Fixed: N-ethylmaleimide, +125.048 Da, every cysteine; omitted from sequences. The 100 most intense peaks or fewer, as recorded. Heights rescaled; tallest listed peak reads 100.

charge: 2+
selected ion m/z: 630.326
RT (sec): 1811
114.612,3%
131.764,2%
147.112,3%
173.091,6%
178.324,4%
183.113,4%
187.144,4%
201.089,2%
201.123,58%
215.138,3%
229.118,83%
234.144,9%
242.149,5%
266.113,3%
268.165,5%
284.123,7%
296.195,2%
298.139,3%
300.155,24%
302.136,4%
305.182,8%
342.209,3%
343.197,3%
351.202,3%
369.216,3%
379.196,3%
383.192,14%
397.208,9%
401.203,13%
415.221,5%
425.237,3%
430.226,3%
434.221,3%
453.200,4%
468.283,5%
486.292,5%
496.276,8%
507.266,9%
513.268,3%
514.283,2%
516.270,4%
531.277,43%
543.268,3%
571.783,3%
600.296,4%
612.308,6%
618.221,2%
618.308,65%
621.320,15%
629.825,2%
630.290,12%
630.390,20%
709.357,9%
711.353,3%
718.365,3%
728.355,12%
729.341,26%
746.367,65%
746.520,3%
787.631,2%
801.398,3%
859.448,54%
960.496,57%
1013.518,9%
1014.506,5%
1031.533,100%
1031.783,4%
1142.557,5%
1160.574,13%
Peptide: VEATLQSPEASK, probability 99%
Mods: none; Calculated mass: 1258.6405 Da; Cleavages seen: 11 of 11; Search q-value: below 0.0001; Cleavage: one end was not made by the enzyme; Residues the ladder does not order: none
Identified fragments: y1 147.11, internal-AT 173.09, internal-TL-CO 187.14, internal-EA 201.09, a2 201.12, internal-TL 215.14, b2 229.12, y2 234.14, internal-LQ 242.15, internal-EAT-H2O 284.12, internal-PEA 298.14, b3 300.16, internal-EAT 302.14, y3 305.18, internal-TLQ 343.20, b4-H2O 383.19, b4 401.20, y8 2+ 430.23, y4 434.22, a5 486.29, b5-H2O 496.28, y10-H2O 2+ 507.27, y5-H2O 513.27, b5 514.28, y10 2+ 516.27, y5 531.28, y11-H2O 2+ 571.78, y6-H2O 600.30, y6 618.31, precursor-H2O 2+ 621.32, y7-H2O 728.36, y7-NH3 729.34, y7 746.37, y8 859.45, y9 960.50, y10-H2O 1013.52, y10-NH3 1014.51, y10 1031.53, y11-H2O 1142.56, y11 1160.57

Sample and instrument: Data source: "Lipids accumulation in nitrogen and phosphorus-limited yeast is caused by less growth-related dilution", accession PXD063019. The study covers Yarrowia lipolytica and Rhodotorula toruloides. Experimental condition: strain: IFO0880; material: cells; method: label-free data-dependent acquisition, Orbitrap Fusion Lumos. Enzymatic digestion was performed using trypsin. Spectra were acquired by HCD fragmentation.